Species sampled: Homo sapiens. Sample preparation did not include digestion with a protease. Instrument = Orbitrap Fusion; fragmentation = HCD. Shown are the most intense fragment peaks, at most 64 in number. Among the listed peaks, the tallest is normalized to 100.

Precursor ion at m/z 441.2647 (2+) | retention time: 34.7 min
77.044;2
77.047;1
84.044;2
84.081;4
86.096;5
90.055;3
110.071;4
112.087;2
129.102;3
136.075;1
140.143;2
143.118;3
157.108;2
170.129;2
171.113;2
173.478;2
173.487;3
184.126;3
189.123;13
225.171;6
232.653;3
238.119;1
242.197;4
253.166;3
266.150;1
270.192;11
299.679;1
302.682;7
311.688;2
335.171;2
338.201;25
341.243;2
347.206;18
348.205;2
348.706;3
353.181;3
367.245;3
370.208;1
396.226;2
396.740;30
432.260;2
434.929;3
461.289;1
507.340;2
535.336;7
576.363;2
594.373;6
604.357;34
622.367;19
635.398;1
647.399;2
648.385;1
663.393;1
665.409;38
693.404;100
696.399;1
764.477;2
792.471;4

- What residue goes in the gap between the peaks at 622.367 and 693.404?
  Difference 71.037, in line with alanine (A) (residue mass 71.037).

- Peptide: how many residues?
  Number of residues: 9.

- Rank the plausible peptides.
  RLPPASAVA
Confidence: very high, 99%
Not ruled out: n/a

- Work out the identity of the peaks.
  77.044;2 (n/a)
77.047;1 (n/a)
84.044;2 (n/a)
84.081;4 (n/a)
86.096;5 (L/I immonium)
90.055;3 (y1)
110.071;4 (n/a)
112.087;2 (R-17 immonium)
129.102;3 (n/a)
136.075;1 (n/a)
140.143;2 (n/a)
143.118;3 (n/a)
157.108;2 (n/a)
170.129;2 (n/a)
171.113;2 (y2-18)
173.478;2 (n/a)
173.487;3 (n/a)
184.126;3 (n/a)
189.123;13 (y2)
225.171;6 (n/a)
232.653;3 (b4^2)
238.119;1 (n/a)
242.197;4 (a2)
253.166;3 (b2-17)
266.150;1 (PPA internal)
270.192;11 (b2)
299.679;1 (n/a)
302.682;7 (b6-18^2)
311.688;2 (b6^2)
335.171;2 (n/a)
338.201;25 (b7-18^2)
341.243;2 (n/a)
347.206;18 (b7^2)
348.205;2 (n/a)
348.706;3 (n/a)
353.181;3 (PPAS internal)
367.245;3 (b3)
370.208;1 (n/a)
396.226;2 (n/a)
396.740;30 (b8^2)
432.260;2 (precursor-18^2)
434.929;3 (n/a)
461.289;1 (n/a)
507.340;2 (a5)
535.336;7 (b5)
576.363;2 (n/a)
594.373;6 (a6)
604.357;34 (b6-18)
622.367;19 (b6)
635.398;1 (n/a)
647.399;2 (n/a)
648.385;1 (n/a)
663.393;1 (n/a)
665.409;38 (a7)
693.404;100 (b7)
696.399;1 (n/a)
764.477;2 (a8)
792.471;4 (b8)

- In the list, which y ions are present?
  y1 and y2.

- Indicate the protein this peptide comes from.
  Insulin receptor substrate 2 (IRS2, Q9Y4H2), residues 1043 to 1051.